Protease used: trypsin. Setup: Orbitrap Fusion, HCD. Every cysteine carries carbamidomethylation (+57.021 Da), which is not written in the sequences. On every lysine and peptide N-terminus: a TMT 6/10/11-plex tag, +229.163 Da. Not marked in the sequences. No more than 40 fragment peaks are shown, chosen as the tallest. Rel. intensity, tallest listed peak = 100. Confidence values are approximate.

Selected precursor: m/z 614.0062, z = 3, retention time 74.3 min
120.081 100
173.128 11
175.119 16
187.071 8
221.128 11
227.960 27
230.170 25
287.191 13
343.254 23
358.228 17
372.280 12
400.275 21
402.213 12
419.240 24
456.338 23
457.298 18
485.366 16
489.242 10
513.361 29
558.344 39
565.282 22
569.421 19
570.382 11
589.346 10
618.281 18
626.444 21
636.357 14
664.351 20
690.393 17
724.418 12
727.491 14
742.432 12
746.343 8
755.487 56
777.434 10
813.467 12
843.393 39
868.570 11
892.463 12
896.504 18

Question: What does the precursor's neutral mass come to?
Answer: Subtract 1.00728 from the m/z and multiply the result by 3: 1838.997 Da.

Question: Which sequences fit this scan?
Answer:
1) LLLGELEPQEGEQR	99%

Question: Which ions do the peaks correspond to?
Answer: {"b5": 755.487, "y7": 843.393, "intact tag": 230.170, "b2": 456.338, "b1": 343.254, "b4": 626.444, "b3": 569.421, "y5": 618.281, "y1": 175.119, "a5": 727.491, "b6": 868.570, "y4": 489.242, "y6": 746.343}

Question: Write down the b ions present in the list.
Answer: b1, b2, b3, b4, b5 and b6.

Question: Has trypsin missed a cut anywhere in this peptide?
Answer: Missed sites: 0.